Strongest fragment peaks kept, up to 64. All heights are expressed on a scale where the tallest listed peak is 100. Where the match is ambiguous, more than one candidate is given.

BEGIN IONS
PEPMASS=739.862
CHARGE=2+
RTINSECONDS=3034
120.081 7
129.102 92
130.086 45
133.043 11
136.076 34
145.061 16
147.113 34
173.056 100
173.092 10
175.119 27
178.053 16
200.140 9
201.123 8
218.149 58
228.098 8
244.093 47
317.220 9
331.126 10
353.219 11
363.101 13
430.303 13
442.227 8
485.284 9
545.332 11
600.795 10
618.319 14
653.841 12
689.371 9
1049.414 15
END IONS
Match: [Carbamyl]-EASSC[Carbamidomethyl]DLKDLVAK 0.90
Calculated monoisotopic mass: 1477.7083 Da
Measured neutral mass: 1477.709 Da
Order not shown by the fragments: S4-K8
Peak assignments: [(129.102, "y1-18"), (130.086, "y1-17"), (133.043, "immonium C(cam)"), (145.061, "a1"), (147.113, "y1"), (173.056, "b1"), (200.140, "y2-18"), (201.123, "y2-17"), (218.149, "y2"), (244.093, "b2"), (317.220, "y3"), (331.126, "b3"), (363.101, "internal SC[Carbamidomethyl]D"), (430.303, "y4"), (545.332, "y5"), (618.319, "y11(2+)"), (653.841, "y12(2+)"), (1049.414, "b9")]

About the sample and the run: Material from Arabidopsis thaliana was analysed. Sample details: material: seedlings; time: 10 days growth; medium: liquid half-strength Murashige and Skoog with 1% sucrose; extract: microsomal fraction, anti-GFP immunoprecipitation. The protease used was trypsin. Acquired on Q Exactive HF with HCD.